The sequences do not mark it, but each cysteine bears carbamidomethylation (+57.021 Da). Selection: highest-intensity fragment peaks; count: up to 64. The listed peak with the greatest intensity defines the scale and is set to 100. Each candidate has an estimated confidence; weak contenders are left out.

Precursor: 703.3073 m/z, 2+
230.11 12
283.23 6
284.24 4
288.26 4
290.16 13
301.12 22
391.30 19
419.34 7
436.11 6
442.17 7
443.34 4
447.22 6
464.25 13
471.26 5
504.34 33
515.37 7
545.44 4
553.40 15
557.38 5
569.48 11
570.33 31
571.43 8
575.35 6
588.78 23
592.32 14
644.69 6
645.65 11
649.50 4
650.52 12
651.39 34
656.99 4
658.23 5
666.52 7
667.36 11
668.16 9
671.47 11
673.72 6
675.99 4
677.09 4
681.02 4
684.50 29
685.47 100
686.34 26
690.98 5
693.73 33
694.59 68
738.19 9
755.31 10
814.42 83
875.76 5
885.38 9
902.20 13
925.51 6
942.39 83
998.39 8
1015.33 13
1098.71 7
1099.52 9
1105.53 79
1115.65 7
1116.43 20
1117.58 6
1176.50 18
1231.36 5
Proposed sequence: DNAYQYM[+15.9949]LTDR, 0.99
Mods: oxidation on M7
Molecular formula: C59H88N16O22S
Precursor mass error: +1.5 ppm
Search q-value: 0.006
Termini: one end was not made by the enzyme
Order taken from the database: D1-N2, D10-R11
Interpreted peaks:
y2: 290.16
y3: 391.30
y4: 504.34
y5: 651.39
y6: 814.42
y7: 942.39
y8: 1105.53
y8(2+): 553.40
y9: 1176.50
y9(2+): 588.78
b2: 230.11
b3: 301.12
b4: 464.25
b5: 592.32
b6: 755.31
b8: 1015.33
b9: 1116.43
y7-NH3: 925.51
b3-H2O: 283.23
b4-NH3: 447.22
b5-NH3: 575.35
b7-NH3: 885.38
b8-NH3: 998.39
b9-NH3: 1099.52
precursor-H2O(2+): 694.59
b9 M+1: 1117.58

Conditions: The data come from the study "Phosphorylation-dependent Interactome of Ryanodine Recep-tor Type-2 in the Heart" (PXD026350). The biological material was derived from Mus musculus. Digestion protease: trypsin. The spectra come from LTQ Orbitrap Discovery, and fragmentation was by CID. Fragment m/z values are accurate only to about 0.5.